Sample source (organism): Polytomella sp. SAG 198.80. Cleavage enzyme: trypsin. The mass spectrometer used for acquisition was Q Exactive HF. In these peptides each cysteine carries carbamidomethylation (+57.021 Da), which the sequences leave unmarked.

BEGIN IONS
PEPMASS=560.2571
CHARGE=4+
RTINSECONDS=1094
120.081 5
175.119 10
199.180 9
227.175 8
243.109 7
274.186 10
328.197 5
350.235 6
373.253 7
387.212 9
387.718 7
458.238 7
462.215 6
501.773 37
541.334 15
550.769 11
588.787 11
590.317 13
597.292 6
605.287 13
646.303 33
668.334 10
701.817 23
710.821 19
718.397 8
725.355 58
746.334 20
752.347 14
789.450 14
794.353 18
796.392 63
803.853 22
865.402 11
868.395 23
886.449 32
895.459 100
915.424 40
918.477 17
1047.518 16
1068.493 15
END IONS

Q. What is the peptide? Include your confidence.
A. AGNLFEDAEDEEEAKKEGEK (firm)

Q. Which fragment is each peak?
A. [(462.215, "y4"), (590.317, "y5"), (718.397, "y6"), (789.450, "y7"), (918.477, "y8"), (1047.518, "y9"), (588.787, "y10++"), (646.303, "y11++"), (710.821, "y12++"), (746.334, "y13++"), (803.853, "y14++"), (868.395, "y15++"), (243.109, "b3"), (701.817, "y12-H2O++"), (120.081, "imm F")]